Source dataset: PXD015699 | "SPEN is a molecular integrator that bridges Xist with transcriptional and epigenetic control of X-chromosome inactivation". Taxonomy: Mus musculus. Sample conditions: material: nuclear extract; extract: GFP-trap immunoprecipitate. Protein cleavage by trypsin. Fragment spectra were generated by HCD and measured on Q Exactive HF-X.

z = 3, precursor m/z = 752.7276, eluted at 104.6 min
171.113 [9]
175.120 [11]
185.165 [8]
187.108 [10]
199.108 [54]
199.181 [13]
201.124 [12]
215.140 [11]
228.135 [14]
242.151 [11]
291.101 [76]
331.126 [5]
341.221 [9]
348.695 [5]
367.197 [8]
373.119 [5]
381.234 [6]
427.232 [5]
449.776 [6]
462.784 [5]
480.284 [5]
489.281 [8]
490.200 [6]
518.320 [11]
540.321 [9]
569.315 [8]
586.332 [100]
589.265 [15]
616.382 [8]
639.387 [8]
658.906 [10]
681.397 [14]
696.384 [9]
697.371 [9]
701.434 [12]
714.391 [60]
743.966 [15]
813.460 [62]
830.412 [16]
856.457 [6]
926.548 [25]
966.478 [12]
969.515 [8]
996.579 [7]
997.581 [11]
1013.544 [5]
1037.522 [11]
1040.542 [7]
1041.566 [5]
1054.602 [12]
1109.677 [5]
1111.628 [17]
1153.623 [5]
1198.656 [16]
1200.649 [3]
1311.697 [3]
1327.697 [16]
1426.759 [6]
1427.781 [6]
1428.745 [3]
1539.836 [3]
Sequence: SPWIETDIGYPALINKEGPR
How sure: 0.90
PTMs: none
Formula: C103H158N26O31
Theoretical neutral mass: 2255.1586 Da
Error: +1.0 ppm
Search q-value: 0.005
Source protein: Sulfotransferase (Sult2a5, K7N6K9)
Organism: Mus musculus
Matched peaks:
- 175.120: y1
- 341.221: int(LIN)
- 569.315: y5-NH3
- 586.332: y5
- 714.391: y13²⁺
- 813.460: y7
- 926.548: y8
- 997.581: y9
- 1427.781: y13